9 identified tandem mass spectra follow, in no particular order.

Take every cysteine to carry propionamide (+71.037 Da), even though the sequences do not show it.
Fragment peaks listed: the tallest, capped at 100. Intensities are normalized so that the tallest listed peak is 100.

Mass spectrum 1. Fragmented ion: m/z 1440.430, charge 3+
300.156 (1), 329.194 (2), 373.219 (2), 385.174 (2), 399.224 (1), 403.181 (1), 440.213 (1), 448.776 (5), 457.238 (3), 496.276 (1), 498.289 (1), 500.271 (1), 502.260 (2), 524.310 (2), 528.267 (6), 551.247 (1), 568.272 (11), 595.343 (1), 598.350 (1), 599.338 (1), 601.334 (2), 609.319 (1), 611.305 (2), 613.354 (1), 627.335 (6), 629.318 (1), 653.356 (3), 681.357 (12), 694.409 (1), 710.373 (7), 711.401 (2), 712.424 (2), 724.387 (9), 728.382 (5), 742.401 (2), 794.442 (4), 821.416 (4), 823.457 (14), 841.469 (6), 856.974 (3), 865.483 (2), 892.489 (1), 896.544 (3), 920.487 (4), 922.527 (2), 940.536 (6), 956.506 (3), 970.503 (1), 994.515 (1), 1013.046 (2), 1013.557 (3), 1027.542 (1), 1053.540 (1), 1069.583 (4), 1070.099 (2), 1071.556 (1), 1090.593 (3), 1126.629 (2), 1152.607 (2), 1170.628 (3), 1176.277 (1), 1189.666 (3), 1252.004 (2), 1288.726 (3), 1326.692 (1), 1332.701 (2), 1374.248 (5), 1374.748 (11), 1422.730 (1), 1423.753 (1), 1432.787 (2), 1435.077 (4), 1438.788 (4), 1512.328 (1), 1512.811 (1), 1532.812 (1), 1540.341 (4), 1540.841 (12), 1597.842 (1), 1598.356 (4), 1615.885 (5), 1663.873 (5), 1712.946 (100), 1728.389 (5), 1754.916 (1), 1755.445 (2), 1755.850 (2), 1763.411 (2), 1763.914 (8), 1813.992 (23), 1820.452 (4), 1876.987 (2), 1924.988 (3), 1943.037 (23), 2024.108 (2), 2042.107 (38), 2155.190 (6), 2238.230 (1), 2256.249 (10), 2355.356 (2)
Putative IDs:
#1 (pyro)-QTINQLLAEMDGFKPNEGVIIIGATNFPEALDNALIRPGR [90%]
Ions assigned:
1540.841,y29^2 iso1
681.357,b6
1374.748,y26^2 iso1
568.272,b5
1374.248,y26^2
448.776,y8^2
794.442,b7
1540.341,y29^2
1598.356,y30^2 iso1
1069.583,y20^2
956.506,y18^2
896.544,y8
711.401,y13^2
865.483,b8
329.194,y3
1013.046,y19^2
1763.411,y33^2
440.213,b4
1597.842,y30^2
551.247,b5-17
994.515,b9
598.350,y11^2
1754.916,y33-17^2

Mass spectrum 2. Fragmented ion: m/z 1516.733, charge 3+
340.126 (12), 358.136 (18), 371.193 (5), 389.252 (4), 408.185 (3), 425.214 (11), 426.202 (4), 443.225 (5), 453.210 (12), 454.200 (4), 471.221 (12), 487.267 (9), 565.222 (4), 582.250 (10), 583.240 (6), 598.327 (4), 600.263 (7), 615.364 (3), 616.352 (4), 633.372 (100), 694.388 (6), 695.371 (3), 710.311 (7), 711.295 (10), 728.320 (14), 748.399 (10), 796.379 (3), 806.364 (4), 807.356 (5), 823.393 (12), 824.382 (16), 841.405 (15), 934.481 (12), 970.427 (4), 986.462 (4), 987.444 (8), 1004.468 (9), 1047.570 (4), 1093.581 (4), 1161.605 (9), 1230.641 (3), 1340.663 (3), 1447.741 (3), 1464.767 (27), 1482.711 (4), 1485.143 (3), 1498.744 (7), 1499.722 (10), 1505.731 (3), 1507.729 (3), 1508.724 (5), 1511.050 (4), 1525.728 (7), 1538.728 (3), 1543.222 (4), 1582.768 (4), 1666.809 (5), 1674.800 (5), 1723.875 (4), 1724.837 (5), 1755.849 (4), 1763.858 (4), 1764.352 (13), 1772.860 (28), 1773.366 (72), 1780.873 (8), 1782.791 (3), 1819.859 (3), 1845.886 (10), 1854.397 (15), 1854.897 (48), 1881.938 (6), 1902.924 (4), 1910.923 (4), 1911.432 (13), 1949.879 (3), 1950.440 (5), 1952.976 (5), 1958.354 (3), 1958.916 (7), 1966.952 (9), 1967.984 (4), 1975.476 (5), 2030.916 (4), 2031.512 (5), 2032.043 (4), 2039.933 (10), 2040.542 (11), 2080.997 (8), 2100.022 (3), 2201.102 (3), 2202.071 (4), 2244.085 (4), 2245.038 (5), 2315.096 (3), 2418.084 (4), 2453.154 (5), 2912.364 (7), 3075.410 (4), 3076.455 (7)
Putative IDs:
#1 ENNIEQIYPVNAISFHNIHNTFATGGSDGFVNIWDPFNKK [99%]
Ions assigned:
633.372,y5
1773.366,y32^2 iso1
1854.897,y33^2 iso1
1772.860,y32^2
1464.767,y12
358.136,b3
824.382,b7-17
841.405,b7
1854.397,y33^2
728.320,b6
1911.432,y34^2 iso1
1764.352,y32-17^2
471.221,b4
453.210,b4-18
340.126,b3-18
823.393,b7-18
934.481,y7
582.250,b5-18
1845.886,y33-17^2
711.295,b6-17
748.399,y6
1161.605,y9
487.267,int(PFNK)
1966.952,b17-17
1004.468,b8
987.444,b8-17
1780.873,y16
600.263,b5
1498.744,b13
710.311,b6-18
1525.728,y27^2
583.240,b5-17
1881.938,y17
443.225,a4
1674.800,y30^2
1952.976,y18
1666.809,y14
371.193,int(IEQ)
1511.050,precursor-17^3
389.252,y3
1763.858,y16-17
1910.923,y34^2
616.352,y5-17
454.200,b4-17
1047.570,y8
986.462,b8-18
2100.022,y19
2315.096,y21
695.371,y11-18^2
1447.741,y12-17

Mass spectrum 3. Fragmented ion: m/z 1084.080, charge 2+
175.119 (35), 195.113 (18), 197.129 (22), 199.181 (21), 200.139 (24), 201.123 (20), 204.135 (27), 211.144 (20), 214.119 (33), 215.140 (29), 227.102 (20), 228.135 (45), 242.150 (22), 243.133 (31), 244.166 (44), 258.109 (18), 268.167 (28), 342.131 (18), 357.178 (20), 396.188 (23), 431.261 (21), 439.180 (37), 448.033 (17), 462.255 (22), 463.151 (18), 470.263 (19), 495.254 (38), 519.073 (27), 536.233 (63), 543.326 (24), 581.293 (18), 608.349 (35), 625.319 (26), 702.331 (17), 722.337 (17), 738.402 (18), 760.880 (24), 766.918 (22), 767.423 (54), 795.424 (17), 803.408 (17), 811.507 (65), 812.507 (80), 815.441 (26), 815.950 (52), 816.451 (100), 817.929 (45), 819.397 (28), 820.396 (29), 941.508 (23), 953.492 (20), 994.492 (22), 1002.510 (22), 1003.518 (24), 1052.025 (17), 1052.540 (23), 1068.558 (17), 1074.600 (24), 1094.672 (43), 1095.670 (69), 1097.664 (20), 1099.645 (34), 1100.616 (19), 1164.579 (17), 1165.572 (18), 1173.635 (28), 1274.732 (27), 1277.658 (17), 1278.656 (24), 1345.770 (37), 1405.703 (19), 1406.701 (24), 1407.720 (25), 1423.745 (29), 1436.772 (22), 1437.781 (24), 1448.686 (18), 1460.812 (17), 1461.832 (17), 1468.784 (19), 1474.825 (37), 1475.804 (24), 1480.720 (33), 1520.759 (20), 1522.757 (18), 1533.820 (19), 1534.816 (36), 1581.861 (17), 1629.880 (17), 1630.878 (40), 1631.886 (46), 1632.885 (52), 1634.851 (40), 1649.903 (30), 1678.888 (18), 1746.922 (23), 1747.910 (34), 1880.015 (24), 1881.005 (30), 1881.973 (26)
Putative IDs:
#1 LLDM(ox)GFEASINTILEFLPK [90%]
Ions assigned:
244.166,y2
1345.770,y12
1474.825,y13
1274.732,y11
1074.600,y9
199.181,a2
1678.888,y15

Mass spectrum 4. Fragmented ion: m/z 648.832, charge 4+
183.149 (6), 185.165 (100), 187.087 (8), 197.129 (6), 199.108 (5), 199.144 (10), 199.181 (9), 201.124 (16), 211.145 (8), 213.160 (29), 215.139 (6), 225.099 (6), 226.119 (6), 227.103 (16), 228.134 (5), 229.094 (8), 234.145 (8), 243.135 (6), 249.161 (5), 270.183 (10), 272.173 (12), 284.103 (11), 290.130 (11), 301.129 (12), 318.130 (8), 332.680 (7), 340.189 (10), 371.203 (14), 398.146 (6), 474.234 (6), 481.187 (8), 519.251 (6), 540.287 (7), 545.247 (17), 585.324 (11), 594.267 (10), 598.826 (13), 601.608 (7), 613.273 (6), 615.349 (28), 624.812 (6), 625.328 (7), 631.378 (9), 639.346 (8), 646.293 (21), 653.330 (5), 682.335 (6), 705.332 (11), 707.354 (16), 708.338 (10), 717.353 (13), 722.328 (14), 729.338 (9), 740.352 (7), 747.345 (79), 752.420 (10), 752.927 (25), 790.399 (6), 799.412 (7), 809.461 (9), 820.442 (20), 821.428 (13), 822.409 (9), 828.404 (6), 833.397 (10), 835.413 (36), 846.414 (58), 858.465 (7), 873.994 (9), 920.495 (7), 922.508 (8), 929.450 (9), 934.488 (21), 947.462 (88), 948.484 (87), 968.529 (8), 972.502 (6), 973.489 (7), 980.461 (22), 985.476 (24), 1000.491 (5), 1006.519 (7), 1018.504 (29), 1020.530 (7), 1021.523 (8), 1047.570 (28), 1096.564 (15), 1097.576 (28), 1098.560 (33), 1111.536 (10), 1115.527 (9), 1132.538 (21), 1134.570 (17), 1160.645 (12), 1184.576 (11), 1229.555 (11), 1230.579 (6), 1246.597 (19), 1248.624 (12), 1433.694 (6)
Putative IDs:
#1 IVGAPMHDLLLWNNATVTTCHSK [99%]
Ions assigned:
185.165,a2
947.462,y8
747.345,y6
846.414,y7
1018.504,y9
213.160,b2
1047.570,b10
1132.538,y10
646.293,y5
934.488,b9
1246.597,y11
545.247,y4
201.124,int(TV)
707.354,int(PMHDLL)
371.203,y3
1160.645,b11
301.129,int(WN)
1229.555,y11-17
594.267,int(PMHDL)
270.183,b3
729.338,y6-18
929.450,y8-18
1115.527,y10-17
234.145,y2
229.094,int(NN)
481.187,int(PMHD)
225.099,int(HS)
474.234,y8^2
226.119,int(GAP)
828.404,y7-18
1000.491,y9-18
228.134,int(VGA)

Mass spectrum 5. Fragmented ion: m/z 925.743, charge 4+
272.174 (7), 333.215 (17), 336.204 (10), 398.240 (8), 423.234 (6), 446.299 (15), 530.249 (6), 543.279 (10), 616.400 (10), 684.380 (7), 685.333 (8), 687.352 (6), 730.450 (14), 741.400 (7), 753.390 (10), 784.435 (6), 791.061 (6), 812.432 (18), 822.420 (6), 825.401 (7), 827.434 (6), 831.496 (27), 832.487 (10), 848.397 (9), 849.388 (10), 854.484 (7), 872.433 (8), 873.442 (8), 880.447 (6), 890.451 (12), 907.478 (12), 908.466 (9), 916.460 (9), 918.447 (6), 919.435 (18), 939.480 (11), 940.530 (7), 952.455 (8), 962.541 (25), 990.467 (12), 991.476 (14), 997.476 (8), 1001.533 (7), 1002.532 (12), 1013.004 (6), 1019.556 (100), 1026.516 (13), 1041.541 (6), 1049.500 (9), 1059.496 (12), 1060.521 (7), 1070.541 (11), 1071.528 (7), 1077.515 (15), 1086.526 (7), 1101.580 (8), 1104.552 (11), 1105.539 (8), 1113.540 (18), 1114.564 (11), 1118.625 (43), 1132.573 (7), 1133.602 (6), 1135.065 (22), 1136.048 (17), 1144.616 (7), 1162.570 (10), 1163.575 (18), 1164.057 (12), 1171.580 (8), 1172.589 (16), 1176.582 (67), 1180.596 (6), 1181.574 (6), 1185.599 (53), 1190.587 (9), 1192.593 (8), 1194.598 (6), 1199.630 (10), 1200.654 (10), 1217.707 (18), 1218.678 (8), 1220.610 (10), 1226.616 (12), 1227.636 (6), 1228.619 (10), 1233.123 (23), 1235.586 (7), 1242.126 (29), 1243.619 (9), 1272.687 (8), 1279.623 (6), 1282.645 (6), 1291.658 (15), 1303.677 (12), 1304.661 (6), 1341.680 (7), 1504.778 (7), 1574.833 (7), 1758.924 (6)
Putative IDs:
#1 VVHSFDYAASILSLALAHEDETIVVGMTNGILSVK [99%]
Ions assigned:
1019.556,y10
1176.582,b22-18^2
1185.599,b22^2
1118.625,y11
1242.126,b23^2
831.496,y8
962.541,y9
1233.123,b23-18^2
1135.065,b21^2
1217.707,y12
919.435,b8
333.215,y3
1172.589,b11-18
446.299,y4
1077.515,b10
1291.658,b24^2
991.476,b9 iso1
730.450,y7
990.467,b9
1002.532,y10-17
1303.677,b12
1059.496,b10-18
1070.541,b20^2
336.204,b3
1200.654,y12-17
616.400,y6
848.397,b7
1190.587,b11
685.333,b6
1101.580,y11-17
398.240,int(NGIL)
1001.533,y10-18
1574.833,b15
1282.645,b24-18^2
423.234,b4
530.249,b10-18^2
1758.924,b17

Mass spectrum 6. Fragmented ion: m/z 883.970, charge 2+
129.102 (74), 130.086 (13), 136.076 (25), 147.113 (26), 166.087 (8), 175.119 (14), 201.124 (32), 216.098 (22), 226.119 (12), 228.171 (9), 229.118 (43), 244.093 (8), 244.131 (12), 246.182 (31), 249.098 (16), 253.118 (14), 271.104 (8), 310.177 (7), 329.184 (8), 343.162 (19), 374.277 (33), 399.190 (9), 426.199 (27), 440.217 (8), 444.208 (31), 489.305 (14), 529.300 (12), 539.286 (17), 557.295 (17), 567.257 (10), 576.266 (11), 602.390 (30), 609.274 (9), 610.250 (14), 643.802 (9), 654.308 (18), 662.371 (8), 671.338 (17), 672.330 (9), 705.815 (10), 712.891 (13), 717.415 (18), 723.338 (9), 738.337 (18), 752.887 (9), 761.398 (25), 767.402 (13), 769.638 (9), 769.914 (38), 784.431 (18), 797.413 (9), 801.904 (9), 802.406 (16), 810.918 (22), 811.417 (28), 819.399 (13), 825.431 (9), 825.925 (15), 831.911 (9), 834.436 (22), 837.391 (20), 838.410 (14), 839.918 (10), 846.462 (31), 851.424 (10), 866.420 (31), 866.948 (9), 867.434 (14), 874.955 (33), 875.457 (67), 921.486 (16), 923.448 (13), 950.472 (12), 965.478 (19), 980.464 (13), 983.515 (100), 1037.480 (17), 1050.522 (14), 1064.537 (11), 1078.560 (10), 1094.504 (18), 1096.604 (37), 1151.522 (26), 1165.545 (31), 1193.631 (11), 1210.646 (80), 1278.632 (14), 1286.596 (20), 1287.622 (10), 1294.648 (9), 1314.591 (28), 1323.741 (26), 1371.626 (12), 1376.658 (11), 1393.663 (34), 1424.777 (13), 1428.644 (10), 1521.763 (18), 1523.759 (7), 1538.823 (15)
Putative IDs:
#1 VENTLNIHEDLDKVK [99%]
Ions assigned:
983.515,y8
1210.646,y10
129.102,y1-18
875.457,precursor-17^2
229.118,b2
769.914,y13^2
1096.604,y9
1393.663,b12
374.277,y3
874.955,precursor-18^2
201.124,a2
444.208,b4
846.462,y7
246.182,y2
1165.545,b10
602.390,y5
811.417,b14^2 iso1
426.199,b4-18
1323.741,y11
147.113,y1
761.398,y13-17^2
216.098,int(NT)
810.918,b14^2
834.436,y14^2
343.162,b3
654.308,b6-17
1521.763,b13
784.431,b7
717.415,y6
557.295,b5
539.286,b5-18
671.338,b6
802.406,b14-17^2
921.486,b8
825.925,y14-17^2
1538.823,y13
1050.522,b9
489.305,y4
1278.632,b11
767.402,b7-17
1424.777,y12
712.891,y12^2
130.086,y1-17
244.131,int(DK)
529.300,a5
1193.631,y10-17
825.431,y14-18^2
228.171,y2-18
801.904,b14-18^2
244.093,int(EN)
662.371,y11^2
329.184,int(NTL)

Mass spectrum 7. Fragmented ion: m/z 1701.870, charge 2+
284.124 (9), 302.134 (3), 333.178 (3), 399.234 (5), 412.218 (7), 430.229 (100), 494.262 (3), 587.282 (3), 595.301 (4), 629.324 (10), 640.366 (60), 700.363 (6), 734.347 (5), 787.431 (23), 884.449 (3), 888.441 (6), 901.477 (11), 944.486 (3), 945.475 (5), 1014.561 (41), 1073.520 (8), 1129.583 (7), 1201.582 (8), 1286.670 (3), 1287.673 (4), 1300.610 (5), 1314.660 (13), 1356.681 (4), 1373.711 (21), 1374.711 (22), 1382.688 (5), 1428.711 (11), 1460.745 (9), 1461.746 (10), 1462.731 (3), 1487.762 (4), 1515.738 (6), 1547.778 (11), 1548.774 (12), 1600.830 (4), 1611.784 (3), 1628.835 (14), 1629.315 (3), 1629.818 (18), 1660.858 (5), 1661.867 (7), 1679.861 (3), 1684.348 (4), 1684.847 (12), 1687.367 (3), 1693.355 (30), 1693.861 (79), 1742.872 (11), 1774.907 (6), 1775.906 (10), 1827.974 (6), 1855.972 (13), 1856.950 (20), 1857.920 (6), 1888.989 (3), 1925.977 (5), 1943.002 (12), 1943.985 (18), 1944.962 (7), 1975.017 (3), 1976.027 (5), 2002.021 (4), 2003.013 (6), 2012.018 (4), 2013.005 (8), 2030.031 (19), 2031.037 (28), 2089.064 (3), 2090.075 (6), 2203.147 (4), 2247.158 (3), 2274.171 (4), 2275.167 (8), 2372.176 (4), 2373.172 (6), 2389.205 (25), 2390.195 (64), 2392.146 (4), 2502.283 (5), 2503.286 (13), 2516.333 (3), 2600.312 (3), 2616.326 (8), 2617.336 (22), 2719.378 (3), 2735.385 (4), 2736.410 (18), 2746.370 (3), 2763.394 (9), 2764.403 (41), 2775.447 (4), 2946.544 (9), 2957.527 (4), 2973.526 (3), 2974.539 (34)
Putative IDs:
#1 RLETEASTGQQLNSLNLSSPFDLNFPLPGEK [99%]
Ions assigned:
430.229,y4
1693.861,precursor-17^2 iso1
2390.195,b22 iso1
640.366,y6
1014.561,y9
1693.355,precursor-17^2
2031.037,b19 iso1
2389.205,b22
787.431,y7
2617.336,b24 iso1
1374.711,y12 iso1
1373.711,y12
2030.031,b19
1628.835,b15
1855.972,b17
1314.660,b12
2503.286,b23 iso1
1943.002,b18
1548.774,y14 iso1
901.477,y8
1428.711,b13
1742.872,b16
1547.778,y14
1461.746,y13 iso1
629.324,b5
1775.906,y16 iso1
284.124,int(PGE)
1460.745,y13
2763.394,b25
2013.005,b19-17
1201.582,b11
1073.520,b10
2275.167,b21 iso1
2616.326,b24
412.218,y4-18
1129.583,y10
1661.867,y15 iso1
2373.172,b22-17 iso1
2090.075,y19 iso1
1774.907,y16
888.441,b8
700.363,b6
2003.013,a19 iso1
1515.738,b14
1976.027,y18 iso1
2502.283,b23
1660.858,y15
945.475,b9
399.234,b3
1925.977,b18-17
734.347,int(PFDLNF)
1600.830,a15
2012.018,b19-18
2274.171,b21
1356.681,y12-17
2372.176,b22-17
2002.021,a19
1287.673,a12 iso1
1286.670,a12
1975.017,y18
2973.526,b27
2089.064,y19
302.134,int(TEA)
494.262,int(PLPGE)
587.282,int(PFDLN)
2746.370,b25-17
333.178,y3
944.486,y17^2
1611.784,b15-17
884.449,y8-17

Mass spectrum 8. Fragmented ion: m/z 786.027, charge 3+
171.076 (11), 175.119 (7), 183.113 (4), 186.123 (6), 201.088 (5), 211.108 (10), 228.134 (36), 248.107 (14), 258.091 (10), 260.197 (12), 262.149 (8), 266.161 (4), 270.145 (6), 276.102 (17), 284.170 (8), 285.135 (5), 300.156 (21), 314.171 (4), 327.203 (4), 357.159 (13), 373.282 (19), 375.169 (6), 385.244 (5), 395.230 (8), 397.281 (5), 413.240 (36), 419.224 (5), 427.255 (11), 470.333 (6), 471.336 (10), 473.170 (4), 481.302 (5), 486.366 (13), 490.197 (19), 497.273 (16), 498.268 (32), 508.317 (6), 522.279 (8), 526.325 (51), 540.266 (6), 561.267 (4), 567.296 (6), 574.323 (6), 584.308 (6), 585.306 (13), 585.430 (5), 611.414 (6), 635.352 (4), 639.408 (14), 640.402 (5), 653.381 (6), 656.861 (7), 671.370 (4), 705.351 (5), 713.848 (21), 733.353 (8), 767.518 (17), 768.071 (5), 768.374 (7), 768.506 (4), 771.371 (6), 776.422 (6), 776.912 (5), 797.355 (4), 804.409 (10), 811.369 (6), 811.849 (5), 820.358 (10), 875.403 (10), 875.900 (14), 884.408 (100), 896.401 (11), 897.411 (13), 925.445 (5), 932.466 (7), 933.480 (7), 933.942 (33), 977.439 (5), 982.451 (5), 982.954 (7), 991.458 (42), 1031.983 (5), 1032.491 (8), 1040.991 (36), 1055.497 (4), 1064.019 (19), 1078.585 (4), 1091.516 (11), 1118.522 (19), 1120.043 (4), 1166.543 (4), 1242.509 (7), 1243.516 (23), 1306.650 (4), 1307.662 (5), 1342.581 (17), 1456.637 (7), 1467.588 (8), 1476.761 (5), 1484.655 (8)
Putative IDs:
#1 CTVDVPEDLREACANENAHK [90%]
Ions assigned:
884.408,y15^2
991.458,y17^2
1040.991,y18^2
933.942,y16^2
713.848,y12^2
490.197,b4
276.102,b2
248.107,a2
875.900,y15-17^2
357.159,b3-18
1091.516,y19^2
875.403,y15-18^2
258.091,b2-18
1032.491,y18-18^2 iso1
284.170,y2
982.954,y17-18^2 iso1
375.169,b3
982.451,y17-18^2
1031.983,y18-18^2
314.171,int(VDV)
797.355,b7-18
266.161,y2-18

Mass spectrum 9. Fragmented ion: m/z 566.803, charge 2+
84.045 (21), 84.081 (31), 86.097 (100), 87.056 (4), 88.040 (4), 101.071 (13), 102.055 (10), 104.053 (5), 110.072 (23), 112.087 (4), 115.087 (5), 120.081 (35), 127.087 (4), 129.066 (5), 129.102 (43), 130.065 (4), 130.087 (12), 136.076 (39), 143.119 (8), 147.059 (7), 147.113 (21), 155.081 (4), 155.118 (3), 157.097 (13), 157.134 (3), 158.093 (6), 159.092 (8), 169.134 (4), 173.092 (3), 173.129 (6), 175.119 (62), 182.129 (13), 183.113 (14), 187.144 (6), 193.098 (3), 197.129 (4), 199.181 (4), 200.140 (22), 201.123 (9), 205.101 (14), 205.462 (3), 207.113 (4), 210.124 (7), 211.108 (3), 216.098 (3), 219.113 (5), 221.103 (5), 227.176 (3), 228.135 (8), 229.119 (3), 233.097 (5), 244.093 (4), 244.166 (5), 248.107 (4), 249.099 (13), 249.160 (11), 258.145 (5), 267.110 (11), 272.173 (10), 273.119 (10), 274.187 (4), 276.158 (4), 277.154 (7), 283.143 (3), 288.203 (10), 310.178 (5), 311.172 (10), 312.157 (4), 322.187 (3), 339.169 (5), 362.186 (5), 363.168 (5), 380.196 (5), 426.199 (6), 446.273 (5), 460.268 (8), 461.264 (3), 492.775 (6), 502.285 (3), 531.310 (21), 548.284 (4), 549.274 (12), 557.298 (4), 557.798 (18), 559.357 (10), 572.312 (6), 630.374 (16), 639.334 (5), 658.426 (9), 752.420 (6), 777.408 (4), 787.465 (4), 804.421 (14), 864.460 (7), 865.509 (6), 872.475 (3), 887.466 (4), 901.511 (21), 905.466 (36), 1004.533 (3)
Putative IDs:
#1 QVTCVAWVR [99%]
Ions assigned:
175.119,y1
905.466,y7
200.140,a2
531.310,y4
84.045,imm Q-17
557.798,precursor-18^2
630.374,y5
804.421,y6
101.071,a1
311.172,b3-18
228.135,b2
159.092,imm W
460.268,y3
210.124,b2-18
158.093,y1-17
312.157,b3-17
112.087,imm R-17
887.466,y7-18
274.187,y2
1004.533,y8
211.108,b2-17

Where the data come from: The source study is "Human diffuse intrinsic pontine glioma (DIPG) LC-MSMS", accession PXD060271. Species: Homo sapiens. The sample was digested using trypsin. The spectra come from Q Exactive HF, and fragmentation was by HCD.